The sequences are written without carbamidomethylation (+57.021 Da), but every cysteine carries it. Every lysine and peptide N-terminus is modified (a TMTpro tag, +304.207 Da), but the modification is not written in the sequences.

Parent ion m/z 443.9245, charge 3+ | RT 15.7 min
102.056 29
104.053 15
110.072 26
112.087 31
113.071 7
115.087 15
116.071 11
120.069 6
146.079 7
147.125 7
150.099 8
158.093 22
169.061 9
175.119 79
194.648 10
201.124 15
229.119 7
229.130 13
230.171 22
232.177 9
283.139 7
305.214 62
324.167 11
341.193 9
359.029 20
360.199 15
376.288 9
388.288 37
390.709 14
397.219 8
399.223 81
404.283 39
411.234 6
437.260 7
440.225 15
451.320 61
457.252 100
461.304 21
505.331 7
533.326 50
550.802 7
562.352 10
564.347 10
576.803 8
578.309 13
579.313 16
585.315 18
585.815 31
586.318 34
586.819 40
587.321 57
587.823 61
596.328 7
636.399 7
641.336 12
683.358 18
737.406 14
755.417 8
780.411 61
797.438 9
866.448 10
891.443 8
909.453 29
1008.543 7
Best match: VEPSRPGGAR (very strong)
Calculated monoisotopic mass: 1328.7485 Da
Error: +2.4 ppm
Bond coverage: 5 of 9
Protein: Protein MEI2-like 5 (ML5, Q8VWF5)
Position in protein: 321-330
Residues the ladder does not order: P3-R5, G7-A9
Fragment annotation: 102.056 -> imm. E | 112.087 -> imm. R-NH3 | 158.093 -> y1-NH3 | 175.119 -> y1 | 229.130 -> y5(2+) | 283.139 -> int. PGGA | 305.214 -> cleaved tag | 341.193 -> int. PSR | 360.199 -> y4 | 376.288 -> a1 | 390.709 -> y8-NH3(2+) | 399.223 -> y8(2+) | 404.283 -> b1 | 437.260 -> b5(2+) | 440.225 -> y5-NH3 | 457.252 -> y5 | 505.331 -> a2 | 533.326 -> b2 | 596.328 -> y6-NH3 | 683.358 -> y7-NH3 | 780.411 -> y8-NH3 | 797.438 -> y8 | 909.453 -> y9-NH3

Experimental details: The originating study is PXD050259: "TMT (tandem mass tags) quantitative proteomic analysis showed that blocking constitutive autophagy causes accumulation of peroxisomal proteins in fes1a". organism=Arabidopsis thaliana. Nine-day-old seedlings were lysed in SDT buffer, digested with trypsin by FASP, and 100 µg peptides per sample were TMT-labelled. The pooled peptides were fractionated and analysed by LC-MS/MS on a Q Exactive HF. Sample conditions: material: seedlings; medium: MS solid medium. enzyme=trypsin. Fragment spectra were generated by HCD and measured on Q Exactive HF.